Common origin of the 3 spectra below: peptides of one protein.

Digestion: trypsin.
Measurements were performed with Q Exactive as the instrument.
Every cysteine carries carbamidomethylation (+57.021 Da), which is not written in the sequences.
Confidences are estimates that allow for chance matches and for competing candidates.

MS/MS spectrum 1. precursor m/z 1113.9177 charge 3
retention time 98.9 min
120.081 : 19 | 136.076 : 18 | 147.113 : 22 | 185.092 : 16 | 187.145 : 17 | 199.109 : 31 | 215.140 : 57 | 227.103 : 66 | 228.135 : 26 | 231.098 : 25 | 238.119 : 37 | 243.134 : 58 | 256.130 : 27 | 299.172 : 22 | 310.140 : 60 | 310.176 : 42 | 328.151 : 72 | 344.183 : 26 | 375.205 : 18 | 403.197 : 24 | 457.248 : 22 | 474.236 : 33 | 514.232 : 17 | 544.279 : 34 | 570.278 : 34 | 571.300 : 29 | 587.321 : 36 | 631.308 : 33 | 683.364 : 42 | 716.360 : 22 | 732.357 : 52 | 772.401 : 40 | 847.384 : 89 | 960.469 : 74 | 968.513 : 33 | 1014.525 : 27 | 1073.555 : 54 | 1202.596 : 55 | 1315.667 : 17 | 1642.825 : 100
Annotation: 120.08 -> imm F, 136.08 -> imm Y, 147.11 -> y1, 185.09 -> int PS, 199.11 -> int EP-CO, 215.14 -> a2, 227.10 -> int EP, 228.14 -> int LN, 231.10 -> int TE, 238.12 -> int PSA-H2O, 243.13 -> b2, 256.13 -> int PSA, 299.17 -> int ALN, 310.14 -> int PET-H2O, 310.18 -> y2, 328.15 -> int PET, 344.18 -> int LTE, 403.20 -> int PSAF, 457.25 -> y3, 474.24 -> int PSAFA, 544.28 -> y4, 570.28 -> int PETLE, 587.32 -> int PSAFAL, 631.31 -> y5, 683.36 -> int PETLEL, 716.36 -> b7, 732.36 -> y6, 847.38 -> y7, 960.47 -> y8, 1014.53 -> b10, 1073.56 -> y9, 1202.60 -> y10, 1315.67 -> y11, 1642.83 -> y14
Proposed peptides:
  IEPSAFALNALTELNLPETLELIDTSSFYK: almost certain

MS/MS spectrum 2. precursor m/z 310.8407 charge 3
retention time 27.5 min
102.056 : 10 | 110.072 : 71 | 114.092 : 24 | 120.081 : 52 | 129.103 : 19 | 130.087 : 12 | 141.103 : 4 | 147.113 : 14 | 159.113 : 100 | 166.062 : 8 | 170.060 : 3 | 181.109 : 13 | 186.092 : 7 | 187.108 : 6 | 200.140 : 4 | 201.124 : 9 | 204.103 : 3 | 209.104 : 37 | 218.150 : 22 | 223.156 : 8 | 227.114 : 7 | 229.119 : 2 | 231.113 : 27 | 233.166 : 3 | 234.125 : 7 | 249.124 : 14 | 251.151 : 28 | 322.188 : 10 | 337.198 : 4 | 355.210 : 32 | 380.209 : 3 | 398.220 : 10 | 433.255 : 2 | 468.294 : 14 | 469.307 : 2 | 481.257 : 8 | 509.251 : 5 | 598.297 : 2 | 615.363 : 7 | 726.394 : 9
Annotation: 102.06 -> imm E, 110.07 -> imm H, 120.08 -> imm F, 129.10 -> y1-H2O, 130.09 -> y1-NH3, 147.11 -> y1, 159.11 -> a2, 181.11 -> int HA-CO, 187.11 -> b2, 200.14 -> y2-H2O, 201.12 -> y2-NH3, 209.10 -> int HA, 218.15 -> y2, 223.16 -> int LH-CO, 229.12 -> int VE, 251.15 -> int LH, 322.19 -> int LHA, 337.20 -> y3-H2O, 355.21 -> y3, 398.22 -> int FLH, 468.29 -> y4, 615.36 -> y5, 726.39 -> y6-H2O
Proposed peptides:
  SVEFLHAK: almost certain

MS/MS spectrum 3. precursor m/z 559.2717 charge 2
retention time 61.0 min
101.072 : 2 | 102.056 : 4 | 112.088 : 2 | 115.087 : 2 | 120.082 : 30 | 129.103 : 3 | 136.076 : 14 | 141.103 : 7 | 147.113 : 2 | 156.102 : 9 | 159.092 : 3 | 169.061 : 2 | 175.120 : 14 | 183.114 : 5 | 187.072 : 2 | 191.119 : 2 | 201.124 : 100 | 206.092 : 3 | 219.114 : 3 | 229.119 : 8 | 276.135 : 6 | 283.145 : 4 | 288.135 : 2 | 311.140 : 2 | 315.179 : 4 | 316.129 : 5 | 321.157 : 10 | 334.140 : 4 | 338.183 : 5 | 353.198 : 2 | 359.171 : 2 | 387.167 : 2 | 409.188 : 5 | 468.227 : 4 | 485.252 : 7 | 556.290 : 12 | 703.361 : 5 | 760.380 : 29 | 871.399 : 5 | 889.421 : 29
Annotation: 102.06 -> imm E, 112.09 -> imm R-NH3, 120.08 -> imm F, 136.08 -> imm Y, 169.06 -> int EG-H2O, 175.12 -> y1, 187.07 -> int EG, 191.12 -> int FA-CO, 201.12 -> a2, 219.11 -> int FA, 229.12 -> b2, 276.14 -> int GFA, 283.15 -> int FY-CO, 311.14 -> int FY, 316.13 -> int EGF-H2O, 321.16 -> y2-NH3, 334.14 -> int EGF, 338.18 -> y2, 468.23 -> y3-NH3, 485.25 -> y3, 556.29 -> y4, 703.36 -> y5, 760.38 -> y6, 889.42 -> y7
Proposed peptides:
  DIEGFAFYR: almost certain

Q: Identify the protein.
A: Leucine-rich repeat domain-containing protein (HMPREF9195_01438, A0AA87NLN1, Treponema medium).

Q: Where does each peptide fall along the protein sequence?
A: DIEGFAFYR (95-103), IEPSAFALNALTELNLPETLELIDTSSFYK (118-147), SVEFLHAK (180-187).

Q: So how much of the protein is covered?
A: 47 of 197 residues, which is 24%.